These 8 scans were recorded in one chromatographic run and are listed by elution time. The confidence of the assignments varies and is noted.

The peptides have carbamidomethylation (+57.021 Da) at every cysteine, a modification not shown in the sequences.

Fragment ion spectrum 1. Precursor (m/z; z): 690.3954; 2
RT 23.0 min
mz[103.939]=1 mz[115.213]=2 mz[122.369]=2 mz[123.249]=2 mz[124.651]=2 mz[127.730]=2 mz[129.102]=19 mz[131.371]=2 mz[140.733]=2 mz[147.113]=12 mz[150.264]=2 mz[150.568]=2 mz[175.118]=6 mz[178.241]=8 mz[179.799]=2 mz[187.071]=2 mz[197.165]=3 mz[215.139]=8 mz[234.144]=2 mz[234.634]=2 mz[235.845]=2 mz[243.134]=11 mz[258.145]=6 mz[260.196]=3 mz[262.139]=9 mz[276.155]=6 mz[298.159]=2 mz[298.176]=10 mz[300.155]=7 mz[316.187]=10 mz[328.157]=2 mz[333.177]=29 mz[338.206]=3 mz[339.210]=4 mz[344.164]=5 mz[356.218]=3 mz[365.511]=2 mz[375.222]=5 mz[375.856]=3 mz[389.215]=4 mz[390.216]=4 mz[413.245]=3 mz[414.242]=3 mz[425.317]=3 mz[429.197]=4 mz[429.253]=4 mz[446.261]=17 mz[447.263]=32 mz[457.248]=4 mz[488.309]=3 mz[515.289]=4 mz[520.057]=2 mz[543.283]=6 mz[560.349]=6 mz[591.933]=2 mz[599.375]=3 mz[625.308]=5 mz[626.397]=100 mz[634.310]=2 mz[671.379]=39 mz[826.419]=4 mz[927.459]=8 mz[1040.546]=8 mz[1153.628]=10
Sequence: KEIVRQSYLDK via the M+1 peak
Confidence: highly likely, 90%
Other candidates: -
Identified fragments: 129.102 y1-H2O, 147.113 y1, 258.145 b2, 262.139 y2, 375.222 y3, 626.397 b5

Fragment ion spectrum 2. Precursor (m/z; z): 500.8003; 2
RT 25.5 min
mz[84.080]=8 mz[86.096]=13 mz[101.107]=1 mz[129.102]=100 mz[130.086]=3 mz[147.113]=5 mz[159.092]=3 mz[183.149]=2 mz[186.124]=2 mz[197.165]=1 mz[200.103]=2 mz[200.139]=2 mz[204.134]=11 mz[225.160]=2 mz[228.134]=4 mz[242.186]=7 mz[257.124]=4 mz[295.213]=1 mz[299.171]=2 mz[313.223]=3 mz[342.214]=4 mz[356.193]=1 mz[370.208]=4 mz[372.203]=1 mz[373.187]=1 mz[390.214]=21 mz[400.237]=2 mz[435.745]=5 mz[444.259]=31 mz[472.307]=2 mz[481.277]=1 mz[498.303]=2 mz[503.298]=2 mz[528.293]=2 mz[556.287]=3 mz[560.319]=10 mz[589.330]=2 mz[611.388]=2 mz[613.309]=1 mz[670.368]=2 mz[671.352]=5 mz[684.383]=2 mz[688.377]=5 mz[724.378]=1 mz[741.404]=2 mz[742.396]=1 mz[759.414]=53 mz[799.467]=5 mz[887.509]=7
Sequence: none found

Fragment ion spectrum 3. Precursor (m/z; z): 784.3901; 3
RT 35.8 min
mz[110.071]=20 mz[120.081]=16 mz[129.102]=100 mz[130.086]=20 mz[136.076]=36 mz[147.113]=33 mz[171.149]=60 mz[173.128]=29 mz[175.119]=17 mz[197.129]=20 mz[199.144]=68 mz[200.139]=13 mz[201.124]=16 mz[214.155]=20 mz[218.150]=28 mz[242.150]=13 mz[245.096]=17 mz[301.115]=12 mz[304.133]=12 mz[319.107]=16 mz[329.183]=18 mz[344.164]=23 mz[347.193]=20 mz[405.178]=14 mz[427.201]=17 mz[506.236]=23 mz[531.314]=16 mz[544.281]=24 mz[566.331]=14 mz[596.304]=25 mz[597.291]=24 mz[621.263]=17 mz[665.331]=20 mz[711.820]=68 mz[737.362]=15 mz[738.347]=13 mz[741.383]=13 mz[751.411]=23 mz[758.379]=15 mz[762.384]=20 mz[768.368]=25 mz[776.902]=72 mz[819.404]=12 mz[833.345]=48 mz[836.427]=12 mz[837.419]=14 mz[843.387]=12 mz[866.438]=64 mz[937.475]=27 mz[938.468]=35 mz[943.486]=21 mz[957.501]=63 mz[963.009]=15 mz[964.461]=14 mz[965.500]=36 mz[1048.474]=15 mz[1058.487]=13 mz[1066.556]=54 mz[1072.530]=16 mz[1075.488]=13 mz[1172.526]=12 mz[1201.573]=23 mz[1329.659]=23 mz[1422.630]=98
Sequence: KVPM[Oxidation]VTVDGQ[Deamidated]DNITVNGQGSFK
Confidence: about even, 55%
Other candidates: KVPM[Oxidation]VTVDGQDN[Deamidated]ITVNGQGSFK [less likely, 20%]
Identified fragments (first sequence): 120.081 imm(F), 129.102 y1-H2O, 130.086 y1-NH3, 147.113 y1, 737.362 y7, 758.379 b14(2+), 819.404 y8-NH3, 836.427 y8, 937.475 y9, 943.486 b9, 1072.530 b10

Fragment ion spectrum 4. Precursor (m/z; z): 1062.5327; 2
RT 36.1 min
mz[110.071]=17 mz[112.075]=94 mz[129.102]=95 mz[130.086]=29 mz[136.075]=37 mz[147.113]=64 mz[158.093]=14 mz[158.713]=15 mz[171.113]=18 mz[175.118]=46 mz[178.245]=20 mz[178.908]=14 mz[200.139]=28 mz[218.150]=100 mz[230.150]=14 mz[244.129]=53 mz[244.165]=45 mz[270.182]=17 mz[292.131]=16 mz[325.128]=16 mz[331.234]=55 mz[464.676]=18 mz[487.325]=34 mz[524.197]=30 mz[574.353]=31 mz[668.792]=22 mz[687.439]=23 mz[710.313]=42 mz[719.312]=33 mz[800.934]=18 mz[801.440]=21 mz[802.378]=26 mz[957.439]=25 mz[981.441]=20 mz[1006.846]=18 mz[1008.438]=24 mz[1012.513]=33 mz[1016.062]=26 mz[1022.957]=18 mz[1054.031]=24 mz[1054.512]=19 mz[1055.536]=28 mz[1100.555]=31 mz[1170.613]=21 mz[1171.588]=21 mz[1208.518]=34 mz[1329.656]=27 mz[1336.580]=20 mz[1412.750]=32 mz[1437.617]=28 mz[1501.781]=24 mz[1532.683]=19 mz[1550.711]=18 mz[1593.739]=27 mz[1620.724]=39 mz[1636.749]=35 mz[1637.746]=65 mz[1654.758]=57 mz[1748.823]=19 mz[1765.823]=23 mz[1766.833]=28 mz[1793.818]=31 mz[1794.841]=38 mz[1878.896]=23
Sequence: SGSYEVNDRAEQTLSK[Formyl]IAK
Confidence: highly likely, 90%
Other candidates: -
Identified fragments: 129.102 y1-H2O, 130.086 y1-NH3, 136.075 imm(Y), 147.113 y1, 200.139 y2-H2O, 218.150 y2, 244.129 int(SK[Formyl]), 270.182 int(K[Formyl]I), 331.234 y3, 487.325 y4, 524.197 b5, 574.353 y5, 668.792 b12(2+), 687.439 y6, 710.313 b13-H2O(2+), 719.312 b13(2+), 800.934 y14(2+), 801.440 y14(2+) iso1, 1008.438 b9, 1054.031 precursor-NH3(2+), 1208.518 b11, 1336.580 b12, 1437.617 b13, 1501.781 y13, 1532.683 b14-H2O, 1550.711 b14, 1620.724 b15-NH3, 1637.746 b15, 1765.823 a16, 1766.833 a16 iso1, 1793.818 b16

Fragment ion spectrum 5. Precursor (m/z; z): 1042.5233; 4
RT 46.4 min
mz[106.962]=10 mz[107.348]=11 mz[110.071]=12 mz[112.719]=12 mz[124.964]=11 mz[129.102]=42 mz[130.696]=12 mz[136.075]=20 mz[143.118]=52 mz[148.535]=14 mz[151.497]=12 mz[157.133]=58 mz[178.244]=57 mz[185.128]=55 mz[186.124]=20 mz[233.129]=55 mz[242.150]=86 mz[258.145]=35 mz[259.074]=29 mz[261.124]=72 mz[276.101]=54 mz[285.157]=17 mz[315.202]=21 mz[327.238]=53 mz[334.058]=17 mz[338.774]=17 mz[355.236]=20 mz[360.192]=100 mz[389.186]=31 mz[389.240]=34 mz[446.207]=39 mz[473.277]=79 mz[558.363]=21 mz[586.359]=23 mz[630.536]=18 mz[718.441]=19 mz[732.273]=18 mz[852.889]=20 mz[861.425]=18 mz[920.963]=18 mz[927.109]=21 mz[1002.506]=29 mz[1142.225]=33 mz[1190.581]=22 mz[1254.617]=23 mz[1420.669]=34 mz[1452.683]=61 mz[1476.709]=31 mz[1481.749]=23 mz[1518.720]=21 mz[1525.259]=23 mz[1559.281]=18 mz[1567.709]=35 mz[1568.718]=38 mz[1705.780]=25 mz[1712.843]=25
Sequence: ALGIQM[Oxidation]IPYVLICDGKGNIVYKHN[Deamidated]GYTEGAENELIEK
Confidence: highly likely, 85%
Other candidates: -
Identified fragments: 110.071 imm(H), 129.102 y1-H2O, 136.075 imm(Y), 157.133 a2, 185.128 b2, 242.150 b3, 258.145 y2-H2O, 285.157 int(GNI), 327.238 a4, 355.236 b4, 360.192 int(PYV), 389.186 int(IQM[Oxidation]), 389.240 y3, 446.207 int(GIQM[Oxidation]), 473.277 int(IPYV), 586.359 int(PYVLI), 852.889 y15(2+), 1002.506 y9, 1142.225 y30(3+), 1452.683 y13, 1476.709 y26(2+), 1567.709 y14, 1568.718 y14 iso1, 1712.843 y30(2+)

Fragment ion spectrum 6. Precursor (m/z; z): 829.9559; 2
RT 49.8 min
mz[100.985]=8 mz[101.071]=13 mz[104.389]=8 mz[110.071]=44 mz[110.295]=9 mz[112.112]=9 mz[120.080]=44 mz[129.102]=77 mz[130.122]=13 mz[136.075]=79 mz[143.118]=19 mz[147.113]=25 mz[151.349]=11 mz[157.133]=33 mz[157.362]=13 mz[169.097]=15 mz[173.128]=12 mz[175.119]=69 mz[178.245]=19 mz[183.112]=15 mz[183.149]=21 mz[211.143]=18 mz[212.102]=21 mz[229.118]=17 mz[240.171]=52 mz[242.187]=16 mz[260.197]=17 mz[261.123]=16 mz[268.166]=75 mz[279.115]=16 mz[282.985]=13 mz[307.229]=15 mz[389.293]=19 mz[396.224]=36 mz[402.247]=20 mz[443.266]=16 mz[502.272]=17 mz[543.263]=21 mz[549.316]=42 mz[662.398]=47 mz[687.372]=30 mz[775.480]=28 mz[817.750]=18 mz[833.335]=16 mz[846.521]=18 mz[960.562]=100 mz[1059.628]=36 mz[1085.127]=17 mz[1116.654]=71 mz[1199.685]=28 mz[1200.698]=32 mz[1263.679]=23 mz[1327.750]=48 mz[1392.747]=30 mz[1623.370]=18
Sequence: [Delta:H(2)C(2)]-LQQM[Oxidation]GVNAIIFQVR
Confidence: highly likely, 90%
Other candidates: -
Identified fragments: 101.071 imm(Q), 112.112 a1, 120.080 imm(F), 175.119 y1, 240.171 a2, 268.166 b2, 396.224 b3, 402.247 y3, 543.263 b4, 549.316 y4, 662.398 y5, 775.480 y6, 846.521 y7, 960.562 y8, 1059.628 y9, 1116.654 y10, 1199.685 y11-CH4SO, 1200.698 y11-CH4SO iso1, 1263.679 y11, 1327.750 y12-CH4SO

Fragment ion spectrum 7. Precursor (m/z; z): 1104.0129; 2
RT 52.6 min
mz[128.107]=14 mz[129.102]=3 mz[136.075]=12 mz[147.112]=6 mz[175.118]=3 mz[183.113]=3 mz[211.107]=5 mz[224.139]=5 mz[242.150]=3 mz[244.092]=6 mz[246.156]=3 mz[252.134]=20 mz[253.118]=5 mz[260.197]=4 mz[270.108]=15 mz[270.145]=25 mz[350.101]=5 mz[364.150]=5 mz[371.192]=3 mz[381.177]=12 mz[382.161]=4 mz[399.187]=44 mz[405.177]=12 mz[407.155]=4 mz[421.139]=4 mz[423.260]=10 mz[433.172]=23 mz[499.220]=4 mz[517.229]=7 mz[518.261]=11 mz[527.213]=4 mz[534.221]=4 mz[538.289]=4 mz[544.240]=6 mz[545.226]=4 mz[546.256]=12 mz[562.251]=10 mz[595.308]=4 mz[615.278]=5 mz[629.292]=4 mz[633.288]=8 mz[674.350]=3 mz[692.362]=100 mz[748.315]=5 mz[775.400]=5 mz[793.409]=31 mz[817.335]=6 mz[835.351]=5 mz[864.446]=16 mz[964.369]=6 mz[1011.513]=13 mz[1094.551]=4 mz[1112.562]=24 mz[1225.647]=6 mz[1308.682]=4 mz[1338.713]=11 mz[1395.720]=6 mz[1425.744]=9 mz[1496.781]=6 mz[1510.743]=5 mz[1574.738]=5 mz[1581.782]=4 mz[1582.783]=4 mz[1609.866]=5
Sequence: [Acetyl]-LNEYADSM[Oxidation]ITFATPGDYIK
Confidence: about even, 50%
Other candidates: -
Identified fragments: 128.107 a1, 129.102 y1-H2O, 136.075 imm(Y), 147.112 y1, 242.150 a2, 244.092 int(NE), 252.134 b2-H2O, 253.118 b2-NH3, 260.197 y2, 270.108 int(PGD), 270.145 b2, 350.101 int(DSM[Oxidation]), 364.150 int(EYA), 371.192 a3, 381.177 b3-H2O, 382.161 b3-NH3, 399.187 b3, 407.155 int(NEY), 421.139 int(ADSM[Oxidation]), 423.260 y3, 433.172 int(PGDY), 538.289 y4, 544.240 b4-H2O, 545.226 b4-NH3, 546.256 int(PGDYI), 562.251 b4, 595.308 y5, 615.278 b5-H2O, 633.288 b5, 674.350 y6-H2O, 692.362 y6, 748.315 b6, 775.400 y7-H2O, 793.409 y7, 817.335 b7-H2O, 835.351 b7, 864.446 y8, 964.369 b8-H2O, 1011.513 y9, 1094.551 y10-H2O, 1112.562 y10, 1225.647 y11, 1308.682 y12-CH4SO, 1395.720 y13-CH4SO, 1510.743 y14-CH4SO, 1574.738 y14, 1581.782 y15-CH4SO, 1582.783 y15-CH4SO iso1

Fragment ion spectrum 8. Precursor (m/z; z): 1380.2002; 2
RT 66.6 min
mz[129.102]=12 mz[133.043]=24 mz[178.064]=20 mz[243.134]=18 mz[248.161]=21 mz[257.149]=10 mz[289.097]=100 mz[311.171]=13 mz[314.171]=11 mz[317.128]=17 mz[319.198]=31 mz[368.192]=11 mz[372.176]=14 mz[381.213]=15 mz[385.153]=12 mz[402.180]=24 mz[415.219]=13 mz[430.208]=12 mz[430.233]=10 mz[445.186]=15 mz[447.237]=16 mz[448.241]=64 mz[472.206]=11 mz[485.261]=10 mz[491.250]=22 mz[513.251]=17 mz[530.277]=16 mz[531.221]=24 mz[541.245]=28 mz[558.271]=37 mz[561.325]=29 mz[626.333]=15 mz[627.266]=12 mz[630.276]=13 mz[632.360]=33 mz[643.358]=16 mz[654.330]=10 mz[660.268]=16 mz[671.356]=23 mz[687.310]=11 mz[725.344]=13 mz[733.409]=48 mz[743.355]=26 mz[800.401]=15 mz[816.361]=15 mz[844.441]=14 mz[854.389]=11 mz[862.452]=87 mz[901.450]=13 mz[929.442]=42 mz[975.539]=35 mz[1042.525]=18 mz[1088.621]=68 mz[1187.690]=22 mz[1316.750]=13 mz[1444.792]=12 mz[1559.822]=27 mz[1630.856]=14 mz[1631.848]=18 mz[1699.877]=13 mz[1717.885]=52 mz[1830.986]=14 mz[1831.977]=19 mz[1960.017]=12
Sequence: no confident match

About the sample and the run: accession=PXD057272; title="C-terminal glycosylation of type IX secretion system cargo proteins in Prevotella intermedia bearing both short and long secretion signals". This one is from Prevotella intermedia ATCC 25611 = DSM 20706. Recorded for this sample: strain: ATCC 25611; medium: brain-heart infusion and tryptic soy broth with hemin, vitamin K and cysteine; time: 24 h growth. Proteins were digested with trypsin. MS instrument: Orbitrap Fusion Lumos.